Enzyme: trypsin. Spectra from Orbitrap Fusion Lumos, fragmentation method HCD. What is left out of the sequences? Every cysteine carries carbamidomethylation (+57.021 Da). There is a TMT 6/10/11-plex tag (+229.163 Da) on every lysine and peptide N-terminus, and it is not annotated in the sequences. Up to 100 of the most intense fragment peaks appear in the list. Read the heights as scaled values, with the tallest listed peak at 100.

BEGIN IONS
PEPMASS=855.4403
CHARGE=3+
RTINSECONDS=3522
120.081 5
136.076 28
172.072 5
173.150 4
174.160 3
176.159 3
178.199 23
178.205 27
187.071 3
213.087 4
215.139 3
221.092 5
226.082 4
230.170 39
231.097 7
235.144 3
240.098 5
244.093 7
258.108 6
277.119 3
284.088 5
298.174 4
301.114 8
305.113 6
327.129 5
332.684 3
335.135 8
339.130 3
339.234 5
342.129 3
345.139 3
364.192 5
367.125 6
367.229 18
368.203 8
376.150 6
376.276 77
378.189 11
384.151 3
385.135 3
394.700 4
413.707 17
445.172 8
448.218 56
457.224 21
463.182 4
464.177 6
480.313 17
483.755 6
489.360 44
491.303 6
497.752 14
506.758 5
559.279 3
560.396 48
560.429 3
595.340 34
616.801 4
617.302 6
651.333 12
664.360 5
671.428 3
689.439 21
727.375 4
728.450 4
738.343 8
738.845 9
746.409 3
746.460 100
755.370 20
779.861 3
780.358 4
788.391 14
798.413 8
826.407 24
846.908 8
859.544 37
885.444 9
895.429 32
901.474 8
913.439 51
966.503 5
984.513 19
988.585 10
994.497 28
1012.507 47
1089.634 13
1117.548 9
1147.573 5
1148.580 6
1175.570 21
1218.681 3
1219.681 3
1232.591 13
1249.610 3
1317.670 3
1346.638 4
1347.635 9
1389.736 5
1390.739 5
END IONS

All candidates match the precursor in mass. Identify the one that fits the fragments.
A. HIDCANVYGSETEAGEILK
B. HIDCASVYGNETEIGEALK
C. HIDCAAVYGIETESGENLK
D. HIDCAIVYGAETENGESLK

B fits best.

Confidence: very high
Ions assigned: 376.276 is y1, 489.360 is y2, 560.396 is y3, 689.439 is y4, 746.460 is y5, 859.544 is y6, 988.585 is y7, 1089.634 is y8, 1218.681 is y9, 1389.736 is y11, 367.229 is b1, 480.313 is b2, 595.340 is b3, 298.174 is b3^2, 755.370 is b4, 378.189 is b4^2, 826.407 is b5, 413.707 is b5^2, 913.439 is b6, 457.224 is b6^2, 1012.507 is b7, 506.758 is b7^2, 1175.570 is b8, 1232.591 is b9, 616.801 is b9^2, 1346.638 is b10, 738.343 is b11^2, 671.428 is y4-H2O, 728.450 is y5-H2O, 895.429 is b6-H2O, 448.218 is b6-H2O^2, 994.497 is b7-H2O, 497.752 is b7-H2O^2, 779.861 is b12-H2O^2, 780.358 is b12-NH3^2, 339.234 is a1, 727.375 is a4, 798.413 is a5, 885.444 is a6, 984.513 is a7, 1147.573 is a8, 172.072 is int(GN), 187.071 is int(GE), 213.087 is int(ET-H2O), 221.092 is int(YG), 226.082 is int(NE-H2O), 231.097 is int(ET), 240.098 is int(GEA-H2O), 244.093 is int(NE), 258.108 is int(GEA), 301.114 is int(GNE), 327.129 is int(NET-H2O), 335.135 is int(YGN), 345.139 is int(NET), 464.177 is int(YGNE), 136.076 is imm. Y, 230.170 is intact tag, 617.302 is b9^2+i, 738.845 is b11^2+i, 1148.580 is a8+i, 1219.681 is y9+i, 1390.739 is y11+i